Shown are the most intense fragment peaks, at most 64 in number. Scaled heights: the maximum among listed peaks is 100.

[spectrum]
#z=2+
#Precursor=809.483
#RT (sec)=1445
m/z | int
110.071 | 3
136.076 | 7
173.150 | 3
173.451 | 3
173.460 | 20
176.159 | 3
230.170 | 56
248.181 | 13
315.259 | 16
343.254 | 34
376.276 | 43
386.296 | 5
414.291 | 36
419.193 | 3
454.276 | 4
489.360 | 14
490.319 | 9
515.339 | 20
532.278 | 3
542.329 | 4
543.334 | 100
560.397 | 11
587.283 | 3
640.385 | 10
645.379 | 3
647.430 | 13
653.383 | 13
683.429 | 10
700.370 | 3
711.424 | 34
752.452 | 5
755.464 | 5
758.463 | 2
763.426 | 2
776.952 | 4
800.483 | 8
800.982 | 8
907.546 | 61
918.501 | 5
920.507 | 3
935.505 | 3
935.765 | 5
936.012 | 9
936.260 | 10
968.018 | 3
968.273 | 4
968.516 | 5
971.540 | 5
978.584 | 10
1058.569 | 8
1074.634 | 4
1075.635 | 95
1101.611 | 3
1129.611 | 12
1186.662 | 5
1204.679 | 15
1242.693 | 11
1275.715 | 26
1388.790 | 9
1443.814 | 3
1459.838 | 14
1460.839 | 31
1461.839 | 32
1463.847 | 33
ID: [TMT6plex]-LAQ[Deamidated]PAPYSAIK[TMT6plex] (99%)
Formula: C70[13C]8H126N14[15N]2O20; Share of listed intensity explained: 72%; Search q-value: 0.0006; Protein: Glyceraldehyde-3-phosphate dehydrogenase, testis-specific (GAPDHS, O14556); Position in protein: 321-331; Taxon: Homo sapiens; Order not shown by the fragments: P6-Y7
Labelled peaks:
136.08  imm. Y
230.17  tag ion
315.26  a1
343.25  b1
376.28  y1
386.30  a2
414.29  b2
419.19  internal APYS
454.28  y6^2+
489.36  y2
515.34  a3
532.28  internal PYSAI
543.33  b3
560.40  y3
587.28  internal PAPYSA
640.39  b4
647.43  y4
683.43  a5
711.42  b5
800.48  prec-H2O^2+
800.98  prec-H2O^2+ 13C
907.55  y6
971.54  b7
978.58  y7
1058.57  b8
1075.64  y8
1101.61  a9
1129.61  b9
1186.66  y9-H2O
1204.68  y9
1242.69  b10
1275.72  y10

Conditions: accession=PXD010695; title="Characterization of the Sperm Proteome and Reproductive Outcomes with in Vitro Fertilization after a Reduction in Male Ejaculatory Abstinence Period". Organism: Homo sapiens. The proteins had been digested by trypsin. Spectra from Orbitrap Fusion, fragmentation method HCD.